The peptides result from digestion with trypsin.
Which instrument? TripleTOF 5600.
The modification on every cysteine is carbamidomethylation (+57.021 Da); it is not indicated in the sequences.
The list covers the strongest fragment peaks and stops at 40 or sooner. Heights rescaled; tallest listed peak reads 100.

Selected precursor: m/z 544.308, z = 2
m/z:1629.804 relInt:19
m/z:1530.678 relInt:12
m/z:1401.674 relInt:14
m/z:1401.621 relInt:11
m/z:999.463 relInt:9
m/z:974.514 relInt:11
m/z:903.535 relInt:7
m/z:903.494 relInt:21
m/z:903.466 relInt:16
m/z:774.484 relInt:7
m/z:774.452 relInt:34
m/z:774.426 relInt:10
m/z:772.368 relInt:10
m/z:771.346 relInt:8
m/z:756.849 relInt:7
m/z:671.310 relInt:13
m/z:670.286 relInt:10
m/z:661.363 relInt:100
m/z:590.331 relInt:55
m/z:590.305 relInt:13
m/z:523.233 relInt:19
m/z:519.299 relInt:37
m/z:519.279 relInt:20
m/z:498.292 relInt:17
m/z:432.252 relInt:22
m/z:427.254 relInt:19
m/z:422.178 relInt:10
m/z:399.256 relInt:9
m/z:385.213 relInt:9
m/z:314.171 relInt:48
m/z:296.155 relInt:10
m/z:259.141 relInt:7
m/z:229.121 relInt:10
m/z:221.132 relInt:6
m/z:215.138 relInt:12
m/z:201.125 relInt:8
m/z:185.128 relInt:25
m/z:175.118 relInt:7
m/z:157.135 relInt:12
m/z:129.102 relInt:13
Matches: {"LAEIAASGVTR": "almost certain"}
Calculated mass: 1086.6033 Da; Matched intensity: 59%; Bonds covered: 8 of 10; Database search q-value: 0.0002; Stretches of unproven order: G8-T10
What each peak is:
157.135  a2
175.118  y1
185.128  b2
201.125  int VT
259.141  y2-NH3
296.155  b3-H2O
314.171  b3
427.254  b4
432.252  y4
498.292  b5
519.279  y5
590.331  y6
661.363  y7
774.452  y8
903.494  y9
974.514  y10